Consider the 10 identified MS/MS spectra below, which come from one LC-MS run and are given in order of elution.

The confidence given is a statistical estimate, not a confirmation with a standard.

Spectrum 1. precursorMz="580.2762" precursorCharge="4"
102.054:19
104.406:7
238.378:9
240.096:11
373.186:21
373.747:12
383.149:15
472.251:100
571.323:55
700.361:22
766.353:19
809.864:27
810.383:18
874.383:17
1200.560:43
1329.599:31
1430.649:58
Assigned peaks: 1200.560 = y_10 | 1329.599 = y_11 +E | 1430.649 = y_12 +T | 766.353 = y_13²⁺ +T | 809.864 = y_14²⁺ +S | 874.383 = y_15²⁺ +E | 373.186 = b_3 +RSE | 472.251 = b_4 +V | 571.323 = b_5 +V | 700.361 = b_6 +E | 102.054 = imm(E)
Peptide matches:
- RSEVVESTTESQDKENSHQK (fairly confident)
Elemental formula: C92H152N30O40
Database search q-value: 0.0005
Measured neutral mass: 2317.076 Da
Residues the ladder does not order: R1-E3, S11-K20

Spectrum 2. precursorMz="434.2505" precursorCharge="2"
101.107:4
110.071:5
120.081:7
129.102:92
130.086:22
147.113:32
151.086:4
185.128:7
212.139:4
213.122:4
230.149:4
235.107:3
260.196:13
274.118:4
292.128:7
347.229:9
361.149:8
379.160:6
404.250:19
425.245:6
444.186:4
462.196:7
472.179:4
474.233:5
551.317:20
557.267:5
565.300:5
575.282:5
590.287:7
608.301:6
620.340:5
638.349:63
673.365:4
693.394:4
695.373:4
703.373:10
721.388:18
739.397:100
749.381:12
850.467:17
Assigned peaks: 147.113 = y_1 +K | 260.196 = y_2 +L | 347.229 = y_3 +S | 404.250 = y_4 +G | 551.317 = y_5 +F | 638.349 = y_6 +S | 739.397 = y_7 +T | 230.149 = b_2 +KT | 608.301 = b_6 | 721.388 = b_7 +L | 129.102 = y_1-H2O | 130.086 = y_1-NH3 | 620.340 = y_6-H2O | 212.139 = b_2-H2O | 213.122 = b_2-NH3 | 590.287 = b_6-H2O | 703.373 = b_7-H2O | 101.107 = a_1 | 693.394 = a_7 | 425.245 = p-H2O²⁺ | 235.107 = int. SF | 274.118 = int. SFG-H2O | 292.128 = int. SFG | 379.160 = int. SFGS | 120.081 = imm(F)
Peptide matches:
- KTSFGSLK (confident)
Elemental formula: C39H66N10O12
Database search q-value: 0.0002
Measured neutral mass: 866.486 Da
Residues the ladder does not order: none

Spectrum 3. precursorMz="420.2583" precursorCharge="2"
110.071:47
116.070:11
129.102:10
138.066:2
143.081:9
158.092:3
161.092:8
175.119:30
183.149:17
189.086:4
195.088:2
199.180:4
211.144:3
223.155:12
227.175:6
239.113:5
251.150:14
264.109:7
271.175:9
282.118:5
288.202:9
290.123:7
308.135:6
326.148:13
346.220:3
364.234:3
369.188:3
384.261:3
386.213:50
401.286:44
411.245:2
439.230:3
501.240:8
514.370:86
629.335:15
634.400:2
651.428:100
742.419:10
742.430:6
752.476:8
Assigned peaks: 175.119 = y_1 +R | 288.202 = y_2 +I | 401.286 = y_3 +L | 514.370 = y_4 +L | 651.428 = y_5 +H | 752.476 = y_6 +T | 189.086 = b_2 +ST | 326.148 = b_3 +H | 439.230 = b_4 +L | 158.092 = y_1-NH3 | 271.175 = y_2-NH3 | 384.261 = y_3-NH3 | 634.400 = y_5-NH3 | 308.135 = b_3-H2O | 161.092 = a_2 | 199.180 = int. LL-CO | 223.155 = int. HL-CO | 227.175 = int. LL | 239.113 = int. TH | 251.150 = int. HL | 364.234 = int. HLL | 110.071 = imm(H)
Peptide matches:
- STHLLIR (confident)
Elemental formula: C37H66N12O10
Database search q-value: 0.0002
Measured neutral mass: 838.502 Da
Residues the ladder does not order: none

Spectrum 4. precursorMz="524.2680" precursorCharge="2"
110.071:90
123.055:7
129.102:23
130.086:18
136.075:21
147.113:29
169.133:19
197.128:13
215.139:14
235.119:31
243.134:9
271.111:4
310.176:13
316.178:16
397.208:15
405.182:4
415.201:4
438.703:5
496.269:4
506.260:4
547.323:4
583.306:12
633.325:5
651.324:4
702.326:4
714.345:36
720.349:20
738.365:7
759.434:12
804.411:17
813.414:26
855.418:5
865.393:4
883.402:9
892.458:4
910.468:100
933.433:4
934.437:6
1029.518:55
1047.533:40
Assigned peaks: 147.113 = y_1 +K | 310.176 = y_2 +Y | 397.208 = y_3 +S | 496.269 = y_4 +V | 583.306 = y_5 +S | 714.345 = y_6 +M | 813.414 = y_7 +V | 910.468 = y_8 +P | 235.119 = b_2 +HP | 651.324 = b_6 | 738.365 = b_7 +S | 129.102 = y_1-H2O | 130.086 = y_1-NH3 | 892.458 = y_8-H2O | 316.178 = b_3-H2O | 633.325 = b_6-H2O | 720.349 = b_7-H2O | 883.402 = b_8-H2O | 1047.533 = p | 169.133 = int. PV-CO | 197.128 = int. PV | 405.182 = int. MSVS | 415.201 = int. PVMS | 110.071 = imm(H) | 136.075 = imm(Y)
Peptide matches:
- HPVMSVSYK (confident)
Elemental formula: C47H74N12O13S
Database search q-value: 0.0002
Measured neutral mass: 1046.521 Da
Residues the ladder does not order: none

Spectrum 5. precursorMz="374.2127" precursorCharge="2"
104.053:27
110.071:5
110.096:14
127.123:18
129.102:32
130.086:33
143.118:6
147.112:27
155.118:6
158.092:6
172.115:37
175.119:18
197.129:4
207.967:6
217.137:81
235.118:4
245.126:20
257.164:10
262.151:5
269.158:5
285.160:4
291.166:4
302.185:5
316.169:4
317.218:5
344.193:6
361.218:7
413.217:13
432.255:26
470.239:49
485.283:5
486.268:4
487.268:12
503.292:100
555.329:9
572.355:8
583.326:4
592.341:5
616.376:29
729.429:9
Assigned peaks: 175.119 = y_1 +R | 262.151 = y_2 +S | 361.218 = y_3 +V | 432.255 = y_4 +A | 503.292 = y_5 +A | 616.376 = y_6 +L | 316.169 = b_3 +MLA | 486.268 = b_5 +AV | 158.092 = y_1-NH3 | 245.126 = y_2-NH3 | 344.193 = y_3-NH3 | 485.283 = y_5-H2O | 217.137 = a_2 | 104.053 = imm(M)
Peptide matches:
- MLAAVSR (confident)
Elemental formula: C31H58N10O9S
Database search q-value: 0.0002
Measured neutral mass: 746.411 Da
Residues the ladder does not order: none

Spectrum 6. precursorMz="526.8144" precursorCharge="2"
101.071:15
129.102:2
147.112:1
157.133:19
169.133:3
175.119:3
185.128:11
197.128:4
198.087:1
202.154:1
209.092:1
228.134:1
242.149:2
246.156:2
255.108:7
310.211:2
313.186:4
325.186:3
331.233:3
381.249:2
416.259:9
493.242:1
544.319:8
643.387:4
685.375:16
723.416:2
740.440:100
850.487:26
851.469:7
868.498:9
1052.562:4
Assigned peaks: 175.119 = y_1 +R | 246.156 = y_2 +A | 416.259 = y_4 +GL | 544.319 = y_5 +Q | 643.387 = y_6 +V | 740.440 = y_7 +P | 868.498 = y_8 +Q | 185.128 = b_2 +AL | 313.186 = b_3 +Q | 723.416 = y_7-NH3 | 851.469 = y_8-NH3 | 157.133 = a_2 | 169.133 = int. PV-CO | 197.128 = int. PV | 228.134 = int. VQ | 242.149 = int. LQ | 325.186 = int. QPV | 101.071 = imm(Q)
Peptide matches:
- ALQPVQGLAR (confident)
Elemental formula: C46H81N15O13
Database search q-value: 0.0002
Measured neutral mass: 1051.614 Da
Residues the ladder does not order: A1-L2, G7-L8

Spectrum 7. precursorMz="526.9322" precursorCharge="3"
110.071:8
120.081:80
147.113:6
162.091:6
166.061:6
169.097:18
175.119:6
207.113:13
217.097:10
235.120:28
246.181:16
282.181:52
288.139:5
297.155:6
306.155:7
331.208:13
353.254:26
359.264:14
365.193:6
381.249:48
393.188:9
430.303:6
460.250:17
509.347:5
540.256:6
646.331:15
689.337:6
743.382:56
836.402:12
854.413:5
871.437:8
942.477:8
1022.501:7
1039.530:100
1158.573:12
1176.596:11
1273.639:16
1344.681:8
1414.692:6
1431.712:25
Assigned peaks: 175.119 = y_1 +R | 331.208 = y_3 +GV | 460.250 = y_4 +E | 646.331 = y_5 +W | 743.382 = y_6 +P | 871.437 = y_7 +Q | 942.477 = y_8 +A | 1039.530 = y_9 +P | 1176.596 = y_10 +H | 1273.639 = y_11 +P | 1344.681 = y_12 +A | 1431.712 = y_13 +S | 540.256 = b_5 | 836.402 = b_8 +PAQ | 854.413 = y_7-NH3 | 1022.501 = y_9-NH3 | 1158.573 = y_10-H2O | 1414.692 = y_13-NH3 | 217.097 = b_2-H2O | 207.113 = a_2 | 169.097 = int. AP | 235.120 = int. PH | 297.155 = int. PAQ | 306.155 = int. APH | 393.188 = int. SAPH | 110.071 = imm(H) | 120.081 = imm(F)
Peptide matches:
- FSAPHPAQPWEGVR (confident)
Elemental formula: C73H103N21O19
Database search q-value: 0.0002
Measured neutral mass: 1577.775 Da
Residues the ladder does not order: G12-V13

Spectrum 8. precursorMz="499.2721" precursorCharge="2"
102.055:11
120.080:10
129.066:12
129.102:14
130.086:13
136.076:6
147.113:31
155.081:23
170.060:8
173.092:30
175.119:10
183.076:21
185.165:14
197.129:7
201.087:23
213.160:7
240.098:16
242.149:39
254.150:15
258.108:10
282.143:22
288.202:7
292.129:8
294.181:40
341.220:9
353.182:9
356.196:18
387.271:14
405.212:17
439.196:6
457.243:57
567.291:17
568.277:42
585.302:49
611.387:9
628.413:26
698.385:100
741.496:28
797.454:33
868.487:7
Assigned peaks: 147.113 = y_1 +K | 294.181 = y_2 +F | 457.243 = y_3 +Y | 585.302 = y_4 +Q | 698.385 = y_5 +L | 797.454 = y_6 +V | 868.487 = y_7 +A | 201.087 = b_2 +EA | 129.102 = y_1-H2O | 130.086 = y_1-NH3 | 567.291 = y_4-H2O | 568.277 = y_4-NH3 | 183.076 = b_2-H2O | 282.143 = b_3-H2O | 102.055 = a_1 | 173.092 = a_2 | 185.165 = int. VL-CO | 213.160 = int. VL | 242.149 = int. LQ | 292.129 = int. QY | 341.220 = int. VLQ | 405.212 = int. LQY | 439.196 = int. QYF | 120.080 = imm(F) | 136.076 = imm(Y)
Peptide matches:
- EAVLQYFK (confident)
Elemental formula: C48H72N10O13
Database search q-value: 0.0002
Measured neutral mass: 996.530 Da
Residues the ladder does not order: none

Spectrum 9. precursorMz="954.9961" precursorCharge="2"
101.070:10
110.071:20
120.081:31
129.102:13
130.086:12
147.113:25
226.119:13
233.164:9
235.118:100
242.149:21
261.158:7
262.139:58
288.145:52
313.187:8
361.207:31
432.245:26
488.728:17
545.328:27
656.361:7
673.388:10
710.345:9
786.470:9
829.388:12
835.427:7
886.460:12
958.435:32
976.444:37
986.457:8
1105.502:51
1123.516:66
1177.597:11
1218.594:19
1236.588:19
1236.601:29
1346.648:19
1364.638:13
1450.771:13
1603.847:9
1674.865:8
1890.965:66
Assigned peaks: 147.113 = y_1 +K | 262.139 = y_2 +D | 361.207 = y_3 +V | 432.245 = y_4 +A | 545.328 = y_5 +L | 673.388 = y_6 +Q | 786.470 = y_7 +L | 1177.597 = y_10 +DEF | 1603.847 = y_14 | 1674.865 = y_15 +A | 886.460 = y_16²⁺ +P | 235.118 = b_2 +HP | 976.444 = b_9 | 488.728 = b_9²⁺ | 1123.516 = b_10 +F | 1236.601 = b_11 +L | 129.102 = y_1-H2O | 130.086 = y_1-NH3 | 656.361 = y_6-NH3 | 288.145 = b_3-H2O | 829.388 = b_8-H2O | 958.435 = b_9-H2O | 1105.502 = b_10-H2O | 1218.594 = b_11-H2O | 1346.648 = b_12-H2O | 226.119 = int. PAG | 233.164 = int. FL-CO | 242.149 = int. QL | 261.158 = int. FL | 313.187 = int. QLA | 101.070 = imm(Q) | 110.071 = imm(H) | 120.081 = imm(F)
Peptide matches:
- HPAGQQLDEFLQLAVDK (confident)
Elemental formula: C85H133N23O27
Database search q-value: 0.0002
Measured neutral mass: 1907.978 Da
Residues the ladder does not order: G4-L7, D8-E9

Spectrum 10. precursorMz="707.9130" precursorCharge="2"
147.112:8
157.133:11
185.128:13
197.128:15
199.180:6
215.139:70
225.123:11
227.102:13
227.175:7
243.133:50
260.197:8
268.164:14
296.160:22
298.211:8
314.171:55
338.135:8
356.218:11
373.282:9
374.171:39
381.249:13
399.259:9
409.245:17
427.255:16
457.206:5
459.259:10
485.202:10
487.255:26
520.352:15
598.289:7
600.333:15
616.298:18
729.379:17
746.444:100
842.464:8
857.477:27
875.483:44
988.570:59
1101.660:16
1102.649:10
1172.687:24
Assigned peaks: 147.112 = y_1 +K | 260.197 = y_2 +L | 373.282 = y_3 +I | 520.352 = y_4 +F | 746.444 = y_6 +PE | 875.483 = y_7 +E | 988.570 = y_8 +L | 1101.660 = y_9 +L | 1172.687 = y_10 +A | 243.133 = b_2 +EL | 314.171 = b_3 +A | 427.255 = b_4 +L | 857.477 = y_7-H2O | 225.123 = b_2-H2O | 296.160 = b_3-H2O | 409.245 = b_4-H2O | 215.139 = a_2 | 399.259 = a_4 | 157.133 = int. LA-CO | 185.128 = int. LA | 199.180 = int. LL-CO | 227.102 = int. EP | 227.175 = int. LL | 298.211 = int. LAL | 356.218 = int. LLE | 374.171 = int. PEF | 487.255 = int. PEFI
Peptide matches:
- ELALLEPEFILK (confident)
Elemental formula: C68H111N13O19
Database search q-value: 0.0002
Measured neutral mass: 1413.811 Da
Residues the ladder does not order: E1-L2, P7-E8

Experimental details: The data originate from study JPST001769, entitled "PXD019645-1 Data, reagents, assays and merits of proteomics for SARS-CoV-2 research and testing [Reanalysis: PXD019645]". Peptides were produced with trypsin as the protease. Spectrometer: Orbitrap Fusion Lumos.